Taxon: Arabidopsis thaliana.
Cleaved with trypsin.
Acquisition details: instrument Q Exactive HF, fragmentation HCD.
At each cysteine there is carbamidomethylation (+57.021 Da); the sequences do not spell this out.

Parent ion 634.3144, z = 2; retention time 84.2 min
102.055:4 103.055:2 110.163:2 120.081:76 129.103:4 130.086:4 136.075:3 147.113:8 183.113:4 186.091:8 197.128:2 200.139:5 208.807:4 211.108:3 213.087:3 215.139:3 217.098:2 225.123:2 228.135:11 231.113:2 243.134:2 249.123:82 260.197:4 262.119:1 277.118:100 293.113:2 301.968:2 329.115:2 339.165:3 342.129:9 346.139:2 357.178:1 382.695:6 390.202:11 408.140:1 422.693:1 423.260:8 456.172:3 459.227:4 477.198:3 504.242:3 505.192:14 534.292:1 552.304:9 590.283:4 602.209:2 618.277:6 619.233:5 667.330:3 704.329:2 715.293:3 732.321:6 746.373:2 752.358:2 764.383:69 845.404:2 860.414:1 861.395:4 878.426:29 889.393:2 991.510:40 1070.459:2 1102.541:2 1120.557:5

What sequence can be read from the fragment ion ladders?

Precursor at m/z 634.3144 and 2+, hence neutral mass 1266.614 Da.

y ladder from the C-terminus, baseline water + proton = 19.018:
y1 147.113: +128.095 = K
y2 260.197: +113.084 = L/I
y3 423.260: +163.063 = Y
y4 552.304: +129.044 = E
y5 667.330: +115.026 = D
y6 764.383: +97.053 = P
y7 878.426: +114.043 = N
y8 991.510: +113.084 = L/I
y9 1120.557: +129.047 = E
Beyond the last y ion, up to the whole peptide (MH+): 147.06 = F

For the b series, read from the N-terminus and start from a proton (1.007):
b2 277.118: +276.111 = a gap that may be E + F (this step gives no order)
b3 390.202: +113.084 = L/I
b4 504.242: +114.040 = N

It matches FELNPDEYIK, which is 1266.613 Da by calculation. Caveat: nothing in these steps tells L from I.

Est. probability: 0.99
Peaks accounted for: 147.113 = y1, 260.197 = y2, 423.260 = y3, 552.304 = y4, 667.330 = y5, 764.383 = y6, 382.695 = y6++, 878.426 = y7, 991.510 = y8, 1120.557 = y9, 277.118 = b2, 390.202 = b3, 504.242 = b4, 129.103 = y1-H2O, 130.086 = y1-NH3, 534.292 = y4-H2O, 746.373 = y6-H2O, 860.414 = y7-H2O, 861.395 = y7-NH3, 1102.541 = y9-H2O, 249.123 = a2, 200.139 = int(LN-CO), 213.087 = int(PD), 215.139 = int(EL-CO), 225.123 = int(EL-H2O), 228.135 = int(LN), 243.134 = int(EL), 293.113 = int(EY), 339.165 = int(ELN-H2O), 342.129 = int(PDE), 357.178 = int(ELN), 408.140 = int(DEY), 456.172 = int(NPDE), 505.192 = int(PDEY), 618.277 = int(PDEYI), 102.055 = imm. E, 120.081 = imm. F, 136.075 = imm. Y